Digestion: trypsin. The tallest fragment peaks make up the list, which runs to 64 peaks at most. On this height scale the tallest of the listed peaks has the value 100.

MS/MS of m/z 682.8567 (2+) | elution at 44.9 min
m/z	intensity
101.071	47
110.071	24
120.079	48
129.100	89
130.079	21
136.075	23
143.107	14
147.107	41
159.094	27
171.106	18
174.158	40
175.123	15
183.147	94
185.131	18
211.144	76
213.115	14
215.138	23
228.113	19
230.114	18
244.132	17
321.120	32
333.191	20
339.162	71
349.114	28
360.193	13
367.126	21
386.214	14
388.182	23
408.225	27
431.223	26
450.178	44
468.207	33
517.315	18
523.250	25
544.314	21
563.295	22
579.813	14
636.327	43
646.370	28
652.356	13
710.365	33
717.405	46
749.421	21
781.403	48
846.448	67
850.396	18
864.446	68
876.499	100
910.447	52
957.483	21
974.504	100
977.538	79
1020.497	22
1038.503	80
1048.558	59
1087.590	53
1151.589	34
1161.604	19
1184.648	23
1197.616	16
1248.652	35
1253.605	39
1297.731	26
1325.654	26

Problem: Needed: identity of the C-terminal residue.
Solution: Lysine, i.e. K.

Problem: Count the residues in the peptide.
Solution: 13 residues.

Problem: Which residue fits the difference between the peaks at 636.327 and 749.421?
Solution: The residue matching the gap of 113.094 is leucine or isoleucine (L/I), residue mass 113.084.

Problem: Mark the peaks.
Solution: y4 408.23, y5 523.25, y6 636.33, y7 749.42, y8 864.45, y9 977.54, y10 1048.56, b4 388.18, b9 957.48, y3-H2O 333.19, y8-H2O 846.45, y11-H2O^2+ 579.81, immonium Q 101.07, immonium F 120.08

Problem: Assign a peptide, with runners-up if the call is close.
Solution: TSQAIDIIDGGFK [very strong]
Probable second peptide in the scan: LPIQEAFLGAM(ox)R, 2+, precursor 681.37. Ions: b2 211.14, y5 563.30, y6 710.37, y7 781.40, y8 910.45, y9 1038.50, y10 1151.59